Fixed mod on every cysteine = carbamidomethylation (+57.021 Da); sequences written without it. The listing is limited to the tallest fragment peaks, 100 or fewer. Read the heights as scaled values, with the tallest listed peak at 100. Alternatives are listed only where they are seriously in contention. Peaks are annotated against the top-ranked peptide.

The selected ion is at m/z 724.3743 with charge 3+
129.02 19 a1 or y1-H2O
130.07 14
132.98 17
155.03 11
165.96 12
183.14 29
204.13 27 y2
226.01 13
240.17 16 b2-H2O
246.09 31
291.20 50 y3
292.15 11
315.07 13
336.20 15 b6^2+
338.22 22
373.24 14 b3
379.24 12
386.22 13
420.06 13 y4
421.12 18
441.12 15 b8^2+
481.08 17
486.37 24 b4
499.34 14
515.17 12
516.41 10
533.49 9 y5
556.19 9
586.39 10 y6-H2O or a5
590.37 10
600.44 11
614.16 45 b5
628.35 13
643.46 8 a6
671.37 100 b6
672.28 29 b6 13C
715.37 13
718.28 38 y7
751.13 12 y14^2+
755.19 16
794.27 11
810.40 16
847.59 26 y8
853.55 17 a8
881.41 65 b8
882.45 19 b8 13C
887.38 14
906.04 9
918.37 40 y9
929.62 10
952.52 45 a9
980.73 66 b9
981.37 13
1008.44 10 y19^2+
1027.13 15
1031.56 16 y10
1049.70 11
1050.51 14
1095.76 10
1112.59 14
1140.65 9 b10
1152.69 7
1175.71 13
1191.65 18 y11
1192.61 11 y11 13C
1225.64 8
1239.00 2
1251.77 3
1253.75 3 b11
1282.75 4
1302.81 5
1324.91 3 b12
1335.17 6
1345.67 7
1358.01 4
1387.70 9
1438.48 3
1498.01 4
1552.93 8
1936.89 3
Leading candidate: RTDLQGPIVCIAENALESGK, probability 0.99
Molecular formula: C91H155N27O32S; Theoretical neutral mass: 2170.1052 Da; Mass error: -1.9 ppm; Share of listed intensity explained: 58%; Bond coverage: 15 of 19; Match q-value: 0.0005; From protein: Carcinoembryonic antigen-related cell adhesion molecule 5 (si:ch211-264f5.6, E9QJI4); Position in protein: 195-214; Species: Danio rerio; Observed mass: 2170.101 Da; Residues whose order the peaks leave open: T2-D3, P7-I8, N14-A15, G19-K20

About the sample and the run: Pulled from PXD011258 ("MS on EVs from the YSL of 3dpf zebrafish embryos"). The specimen is from Danio rerio. Peptides were generated by digestion with trypsin. Acquired on LTQ Orbitrap with HCD. The fragment scans are low resolution (about ±0.5 m/z).